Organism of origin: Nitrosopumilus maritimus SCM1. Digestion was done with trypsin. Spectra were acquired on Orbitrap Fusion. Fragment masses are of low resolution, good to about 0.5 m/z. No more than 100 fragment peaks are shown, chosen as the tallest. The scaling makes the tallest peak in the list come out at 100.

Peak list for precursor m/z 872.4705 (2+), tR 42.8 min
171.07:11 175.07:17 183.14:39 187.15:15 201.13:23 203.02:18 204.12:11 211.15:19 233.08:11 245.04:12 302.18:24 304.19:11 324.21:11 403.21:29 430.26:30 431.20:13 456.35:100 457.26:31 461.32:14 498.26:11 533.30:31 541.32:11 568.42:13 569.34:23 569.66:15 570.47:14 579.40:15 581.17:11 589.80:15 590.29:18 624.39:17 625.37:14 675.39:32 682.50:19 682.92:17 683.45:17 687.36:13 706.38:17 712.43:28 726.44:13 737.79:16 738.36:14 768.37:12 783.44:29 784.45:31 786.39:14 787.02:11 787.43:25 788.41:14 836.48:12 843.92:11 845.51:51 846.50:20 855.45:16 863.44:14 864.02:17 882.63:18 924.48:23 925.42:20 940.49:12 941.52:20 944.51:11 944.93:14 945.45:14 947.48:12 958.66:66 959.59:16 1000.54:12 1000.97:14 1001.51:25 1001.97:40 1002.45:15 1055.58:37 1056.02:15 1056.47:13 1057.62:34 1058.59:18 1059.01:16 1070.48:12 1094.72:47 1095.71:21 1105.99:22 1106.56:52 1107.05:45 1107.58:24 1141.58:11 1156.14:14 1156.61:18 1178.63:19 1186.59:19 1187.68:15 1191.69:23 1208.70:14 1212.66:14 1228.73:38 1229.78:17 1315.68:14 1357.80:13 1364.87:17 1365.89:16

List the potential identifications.
1) VADTEGNVIGIWQTLK [99%]

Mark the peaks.
171.07 b2
498.26 b5-18
675.39 y5
687.36 b7
768.37 b8-18
786.39 b8
787.43 y14^2
845.51 y7
846.50 y7 isotope
863.44 precursor-18^2
941.52 y8-17
958.66 y8
959.59 y8 isotope
1057.62 y9
1058.59 y9 isotope
1228.73 y11
1229.78 y11 isotope
1357.80 y12

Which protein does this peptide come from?
Glyoxalase/bleomycin resistance protein/dioxygenase (Nmar_1463, A9A3U7), residues 110 to 125.

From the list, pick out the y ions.
y5, y7, y8, y9, y11, y12 and y14.

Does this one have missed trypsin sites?
None.